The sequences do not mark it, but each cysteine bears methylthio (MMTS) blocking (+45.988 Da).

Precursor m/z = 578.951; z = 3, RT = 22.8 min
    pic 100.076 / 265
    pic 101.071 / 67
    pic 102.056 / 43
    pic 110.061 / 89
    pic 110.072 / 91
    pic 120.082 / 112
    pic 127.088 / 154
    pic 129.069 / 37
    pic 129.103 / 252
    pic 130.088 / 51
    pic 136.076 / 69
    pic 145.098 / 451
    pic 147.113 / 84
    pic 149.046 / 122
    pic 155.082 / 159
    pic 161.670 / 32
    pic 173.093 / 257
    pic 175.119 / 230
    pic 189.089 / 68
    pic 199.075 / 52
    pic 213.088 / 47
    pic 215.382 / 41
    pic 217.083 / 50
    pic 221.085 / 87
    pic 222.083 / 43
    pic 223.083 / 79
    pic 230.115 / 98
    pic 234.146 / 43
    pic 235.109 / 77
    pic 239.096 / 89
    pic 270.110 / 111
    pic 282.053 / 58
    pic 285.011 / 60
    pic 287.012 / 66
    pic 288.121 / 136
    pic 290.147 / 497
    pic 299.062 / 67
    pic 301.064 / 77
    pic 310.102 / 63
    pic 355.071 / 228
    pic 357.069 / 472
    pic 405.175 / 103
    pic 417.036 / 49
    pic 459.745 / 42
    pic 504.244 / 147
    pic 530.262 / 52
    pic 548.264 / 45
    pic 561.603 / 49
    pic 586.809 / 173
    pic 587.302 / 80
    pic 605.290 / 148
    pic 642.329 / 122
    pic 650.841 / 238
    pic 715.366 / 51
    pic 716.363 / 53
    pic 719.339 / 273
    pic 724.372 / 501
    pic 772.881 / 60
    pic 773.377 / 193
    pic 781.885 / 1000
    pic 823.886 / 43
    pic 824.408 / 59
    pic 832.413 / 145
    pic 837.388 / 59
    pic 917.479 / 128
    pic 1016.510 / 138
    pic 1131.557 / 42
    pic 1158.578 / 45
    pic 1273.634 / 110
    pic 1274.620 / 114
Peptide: ATDFQRPTVNTVDDR (99%)
Modifications: none; Chemical formula: C72H115N23O27; Calculated mass: 1733.8333 Da; Share of listed intensity explained: 58%; Backbone bonds with an ion: 12 of 14; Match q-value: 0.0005; Order not shown by the fragments: P7-V9
What each peak is:
y(1) 175.119
y(2) 290.147
y(3) 405.175
y(4) 504.244
y(5) 605.290
y(10)^2+ 586.809
y(11)^2+ 650.841
y(12)^2+ 724.372
y(13)^2+ 781.885
y(14)^2+ 832.413
b(2) 173.093
b(3) 288.121
b(6) 719.339
b(9) 1016.510
y(11)-NH3^2+ 642.329
y(12)-H2O^2+ 715.366
y(13)-H2O^2+ 772.881
y(13)-NH3^2+ 773.377
y(14)-NH3^2+ 823.886
b(2)-H2O 155.082
b(3)-H2O 270.110
a(2) 145.098
int(TD-CO) 189.089
int(TD) 217.083
immonium Q 101.071
immonium F 120.082

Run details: The sample is from Saccharomyces cerevisiae. Sample details: material: mitochondria; method: Orbitrap Exploris 480, DDA positive mode. Proteolytic enzyme: trypsin.